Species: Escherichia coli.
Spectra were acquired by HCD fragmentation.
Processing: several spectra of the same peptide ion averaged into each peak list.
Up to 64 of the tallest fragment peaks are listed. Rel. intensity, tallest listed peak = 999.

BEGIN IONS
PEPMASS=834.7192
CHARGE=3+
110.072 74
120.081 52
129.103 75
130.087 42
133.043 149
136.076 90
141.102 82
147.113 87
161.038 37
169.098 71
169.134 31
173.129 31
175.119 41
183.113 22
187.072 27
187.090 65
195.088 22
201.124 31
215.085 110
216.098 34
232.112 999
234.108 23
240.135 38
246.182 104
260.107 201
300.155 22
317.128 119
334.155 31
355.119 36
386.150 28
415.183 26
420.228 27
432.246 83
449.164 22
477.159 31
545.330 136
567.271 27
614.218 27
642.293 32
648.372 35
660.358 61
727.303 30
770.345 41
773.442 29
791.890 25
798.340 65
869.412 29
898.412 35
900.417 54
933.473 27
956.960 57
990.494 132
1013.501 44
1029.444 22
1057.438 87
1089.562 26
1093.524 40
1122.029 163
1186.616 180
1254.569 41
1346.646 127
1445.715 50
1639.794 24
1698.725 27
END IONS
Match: C[+57.0215]VGC[+57.0215]LLC[+57.0215]GHVC[+57.0215]PVGC[+57.0215]IDLGEVK
Match probability: 0.99
Mods: carbamidomethylation on C1, carbamidomethylation on C4, carbamidomethylation on C7, carbamidomethylation on C11 and carbamidomethylation on C15; Monoisotopic mass: 2501.1357 Da; Intensity explained: 74%; Bonds covered: 19 of 21; Residues the ladder does not order: C1-V2, G19-E20
Assignments: {"immonium H": 110.07, "y(1)-H2O": 129.10, "y(1)-NH3": 130.09, "a(1)": 133.04, "y(1)": 147.11, "internal-GE": 187.07, "internal-GH": 195.09, "a(2)": 232.11, "y(2)": 246.18, "b(2)": 260.11, "internal-LGE": 300.16, "b(3)": 317.13, "internal-C[+57.0215]GH": 355.12, "internal-DLGE": 415.18, "y(4)": 432.25, "a(4)": 449.16, "b(4)": 477.16, "y(5)": 545.33, "internal-PVGC[+57.0215]ID": 642.29, "y(6)": 660.36, "y(7)": 773.44, "y(14)^2": 791.89, "y(16)^2": 900.42, "y(8)": 933.47, "y(17)^2": 956.96, "y(9)": 990.49, "y(18)^2": 1013.50, "a(9)": 1029.44, "b(9)": 1057.44, "y(10)": 1089.56, "y(19)^2": 1093.52, "y(20)^2": 1122.03, "y(11)": 1186.62, "y(12)": 1346.65, "y(13)": 1445.72, "y(15)": 1639.79}